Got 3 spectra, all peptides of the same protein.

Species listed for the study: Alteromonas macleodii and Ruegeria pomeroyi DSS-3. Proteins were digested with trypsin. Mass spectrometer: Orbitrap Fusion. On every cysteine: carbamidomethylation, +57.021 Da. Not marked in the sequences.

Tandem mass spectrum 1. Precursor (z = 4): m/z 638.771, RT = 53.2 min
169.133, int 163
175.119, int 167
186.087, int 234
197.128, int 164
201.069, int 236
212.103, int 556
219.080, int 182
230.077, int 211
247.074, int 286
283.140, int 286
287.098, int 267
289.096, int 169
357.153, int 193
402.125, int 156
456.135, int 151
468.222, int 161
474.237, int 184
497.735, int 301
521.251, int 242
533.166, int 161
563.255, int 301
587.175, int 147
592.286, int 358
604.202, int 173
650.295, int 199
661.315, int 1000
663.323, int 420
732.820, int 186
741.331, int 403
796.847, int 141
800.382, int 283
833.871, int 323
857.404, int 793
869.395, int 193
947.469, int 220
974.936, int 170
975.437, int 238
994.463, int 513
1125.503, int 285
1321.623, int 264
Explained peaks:
y1 +R: 175.119
y5: 521.251
y6 +A: 592.286
y7 +A: 663.323
y8 +H: 800.382
y9 +G: 857.404
y10 +H: 994.463
y10^2+: 497.735
y11 +M: 1125.503
y11^2+: 563.255
y13 +PV: 1321.623
y13^2+: 661.315
y14^2+ +C: 741.331
y16^2+ +GQ: 833.871
y17^2+ +A: 869.395
y19^2+ +PN: 974.936
y19^3+: 650.295
b2 +MD: 247.074
b5 +GND: 533.166
b6 +A: 604.202
y14-NH3^2+: 732.820
y15-NH3^2+: 796.847
b6-NH3: 587.175
a2: 219.080
int. PV-CO: 169.133
int. NA: 186.087
int. PV: 197.128
int. PN: 212.103
int. ND: 230.077
int. APN: 283.140
int. DGN: 287.098
int. QC: 289.096
int. DGND: 402.125
int. PNAGQ: 468.222
y19^2+ isotope: 975.437
Best match: MDGNDAPNAGQCPVMHGHAAGTGMR (confidence 0.99)

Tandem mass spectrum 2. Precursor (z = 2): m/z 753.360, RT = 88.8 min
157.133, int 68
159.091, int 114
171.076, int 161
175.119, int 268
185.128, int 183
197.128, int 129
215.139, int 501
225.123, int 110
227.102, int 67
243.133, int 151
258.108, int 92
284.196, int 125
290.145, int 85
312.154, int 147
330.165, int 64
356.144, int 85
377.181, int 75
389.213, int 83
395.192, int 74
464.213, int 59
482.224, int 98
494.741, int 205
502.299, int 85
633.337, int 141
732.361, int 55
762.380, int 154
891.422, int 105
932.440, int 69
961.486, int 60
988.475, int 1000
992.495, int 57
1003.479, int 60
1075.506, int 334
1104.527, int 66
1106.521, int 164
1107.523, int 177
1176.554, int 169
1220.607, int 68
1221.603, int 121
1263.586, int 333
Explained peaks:
y1 +R: 175.119
y2 +D: 290.145
y3 +V: 389.213
y4 +L: 502.299
y5 +M: 633.337
y6 +E: 762.380
y7 +E: 891.422
y8 +P: 988.475
y8^2+: 494.741
y9 +S: 1075.506
y10 +T: 1176.554
y11 +S: 1263.586
b2 +EL: 243.133
b3 +S: 330.165
b2-H2O: 225.123
b3-H2O: 312.154
a2: 215.139
int. PE: 227.102
int. PEE: 356.144
Best match: ELSTSPEEMLVDR (confidence 0.99)

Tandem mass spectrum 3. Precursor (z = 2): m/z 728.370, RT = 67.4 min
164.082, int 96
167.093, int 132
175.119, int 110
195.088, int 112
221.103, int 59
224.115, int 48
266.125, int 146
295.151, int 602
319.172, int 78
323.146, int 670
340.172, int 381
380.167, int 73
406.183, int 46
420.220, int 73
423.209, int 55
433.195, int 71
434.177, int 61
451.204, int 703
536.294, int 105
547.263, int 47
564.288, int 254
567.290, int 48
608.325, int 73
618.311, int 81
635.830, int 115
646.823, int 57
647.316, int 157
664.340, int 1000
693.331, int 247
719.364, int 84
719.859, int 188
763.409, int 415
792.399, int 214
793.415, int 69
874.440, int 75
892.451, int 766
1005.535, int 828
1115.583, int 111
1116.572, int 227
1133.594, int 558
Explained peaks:
y1 +R: 175.119
y3 +SG: 319.172
y4 +T: 420.220
y5 +F: 567.290
y6 +P: 664.340
y7 +V: 763.409
y8 +E: 892.451
y9 +I: 1005.535
y10 +Q: 1133.594
y11^2+ +H: 635.830
b4: 323.146
b5 +Q: 451.204
b6 +I: 564.288
b7 +E: 693.331
b8 +V: 792.399
y6-NH3: 647.316
y8-H2O: 874.440
y10-H2O: 1115.583
y10-NH3: 1116.572
b5-H2O: 433.195
b5-NH3: 434.177
b6-NH3: 547.263
a4: 295.151
a5: 423.209
a6: 536.294
parent-H2O^2+: 719.364
parent-NH3^2+: 719.859
int. GH-CO: 167.093
int. GH: 195.088
int. HQ: 266.125
int. GGHQ: 380.167
Best match: AGGHQIEVPFTSGR (confidence 0.99)

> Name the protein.
Catalase-peroxidase (katG, Q5LLG6, Ruegeria pomeroyi).

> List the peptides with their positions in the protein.
MDGNDAPNAGQCPVMHGHAAGTGMR (1-25), AGGHQIEVPFTSGR (550-563), ELSTSPEEMLVDR (593-605).

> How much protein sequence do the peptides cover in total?
The protein has 731 residues and they cover 52 of them (7%).